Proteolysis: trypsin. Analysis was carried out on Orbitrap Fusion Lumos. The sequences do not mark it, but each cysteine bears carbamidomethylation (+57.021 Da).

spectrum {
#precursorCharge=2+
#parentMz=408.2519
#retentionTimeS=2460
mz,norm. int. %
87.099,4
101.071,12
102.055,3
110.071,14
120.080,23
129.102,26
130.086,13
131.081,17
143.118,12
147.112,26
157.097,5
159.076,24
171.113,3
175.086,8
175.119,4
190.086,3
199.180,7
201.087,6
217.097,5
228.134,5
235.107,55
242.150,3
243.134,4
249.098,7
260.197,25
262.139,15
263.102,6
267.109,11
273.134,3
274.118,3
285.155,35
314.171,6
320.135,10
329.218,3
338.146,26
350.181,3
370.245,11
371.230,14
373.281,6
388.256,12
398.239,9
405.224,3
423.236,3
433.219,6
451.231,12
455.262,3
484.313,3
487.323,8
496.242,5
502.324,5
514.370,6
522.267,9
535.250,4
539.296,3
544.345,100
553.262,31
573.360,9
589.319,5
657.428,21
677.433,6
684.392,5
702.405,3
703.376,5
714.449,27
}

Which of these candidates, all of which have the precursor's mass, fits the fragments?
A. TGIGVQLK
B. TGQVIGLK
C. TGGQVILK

A, namely TGIGVQLK. How many b and y ions match? 9 for A, 6 for B and 7 for C.

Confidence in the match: 99%
Annotated peaks: 147.112 [y1], 260.197 [y2], 388.256 [y3], 487.323 [y4], 544.345 [y5], 657.428 [y6], 329.218 [y6^2], 714.449 [y7], 159.076 [b2], 129.102 [y1-18], 130.086 [y1-17], 370.245 [y3-18], 371.230 [y3-17], 131.081 [a2], 228.134 [GIG internal], 285.155 [GVQ internal], 398.239 [IGVQ internal], 101.071 [immonium Q]
Looks chimeric with: EHALAQAELLK [z=3] - 267.109 [b2], 338.146 [b3], 373.281 [y3], 451.231 [b4], 502.324 [y4], 522.267 [b5], 573.360 [y5]